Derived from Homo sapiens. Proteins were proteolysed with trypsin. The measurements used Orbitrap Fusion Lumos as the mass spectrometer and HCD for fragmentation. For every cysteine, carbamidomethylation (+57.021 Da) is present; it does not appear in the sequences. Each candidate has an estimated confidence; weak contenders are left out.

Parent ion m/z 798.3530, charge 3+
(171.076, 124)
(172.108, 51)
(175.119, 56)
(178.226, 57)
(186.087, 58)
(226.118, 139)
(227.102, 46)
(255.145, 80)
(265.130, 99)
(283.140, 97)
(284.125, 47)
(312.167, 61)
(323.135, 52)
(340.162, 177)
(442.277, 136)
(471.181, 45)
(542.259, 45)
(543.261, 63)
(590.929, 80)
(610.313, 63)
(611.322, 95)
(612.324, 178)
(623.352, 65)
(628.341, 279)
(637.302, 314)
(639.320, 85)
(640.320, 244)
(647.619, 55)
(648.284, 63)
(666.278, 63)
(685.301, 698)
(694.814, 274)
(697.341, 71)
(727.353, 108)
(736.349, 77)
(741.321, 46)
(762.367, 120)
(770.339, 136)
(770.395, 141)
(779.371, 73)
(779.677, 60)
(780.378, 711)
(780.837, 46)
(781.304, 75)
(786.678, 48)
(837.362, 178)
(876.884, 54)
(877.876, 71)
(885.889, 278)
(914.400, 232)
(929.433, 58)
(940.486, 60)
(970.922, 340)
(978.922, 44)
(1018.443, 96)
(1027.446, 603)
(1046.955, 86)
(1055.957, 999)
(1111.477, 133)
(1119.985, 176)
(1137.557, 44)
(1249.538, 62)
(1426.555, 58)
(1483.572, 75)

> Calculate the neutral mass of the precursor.
(m/z − 1.00728) × 3 = 2392.037 Da.

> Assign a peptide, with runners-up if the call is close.
1) GPQGP[+15.9949]P[+15.9949]GPP[+15.9949]GDDGMRGEDGEIGPR (strong)

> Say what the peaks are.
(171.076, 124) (internal-GP[+15.9949])
(172.108, 51) (?)
(175.119, 56) (y(1))
(178.226, 57) (?)
(186.087, 58) (internal-QG)
(226.118, 139) (internal-PQ)
(227.102, 46) (internal-P[+15.9949]P[+15.9949])
(255.145, 80) (a(3))
(265.130, 99) (b(3)-H2O)
(283.140, 97) (b(3))
(284.125, 47) (internal-GP[+15.9949]P[+15.9949])
(312.167, 61) (y(3)-NH3)
(323.135, 52) (b(4)-NH3)
(340.162, 177) (b(4))
(442.277, 136) (y(4))
(471.181, 45) (?)
(542.259, 45) (?)
(543.261, 63) (?)
(590.929, 80) (?)
(610.313, 63) (?)
(611.322, 95) (?)
(612.324, 178) (?)
(623.352, 65) (?)
(628.341, 279) (y(6))
(637.302, 314) (y(12)^2)
(639.320, 85) (?)
(640.320, 244) (?)
(647.619, 55) (?)
(648.284, 63) (?)
(666.278, 63) (?)
(685.301, 698) (?)
(694.814, 274) (y(13)^2)
(697.341, 71) (?)
(727.353, 108) (?)
(736.349, 77) (?)
(741.321, 46) (?)
(762.367, 120) (?)
(770.339, 136) (?)
(770.395, 141) (?)
(779.371, 73) (?)
(779.677, 60) (?)
(780.378, 711) (?)
(780.837, 46) (y(15)^2)
(781.304, 75) (?)
(786.678, 48) (?)
(837.362, 178) (y(16)^2)
(876.884, 54) (y(17)-H2O^2)
(877.876, 71) (?)
(885.889, 278) (y(17)^2)
(914.400, 232) (y(18)^2)
(929.433, 58) (y(9))
(940.486, 60) (?)
(970.922, 340) (y(19)^2)
(978.922, 44) (?)
(1018.443, 96) (y(20)-H2O^2)
(1027.446, 603) (y(20)^2)
(1046.955, 86) (y(21)-H2O^2)
(1055.957, 999) (y(21)^2)
(1111.477, 133) (y(22)-NH3^2)
(1119.985, 176) (y(22)^2)
(1137.557, 44) (?)
(1249.538, 62) (?)
(1426.555, 58) (?)
(1483.572, 75) (?)

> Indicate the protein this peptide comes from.
Collagen alpha-1(XI) chain (COL11A1, P12107), residues 619 to 642.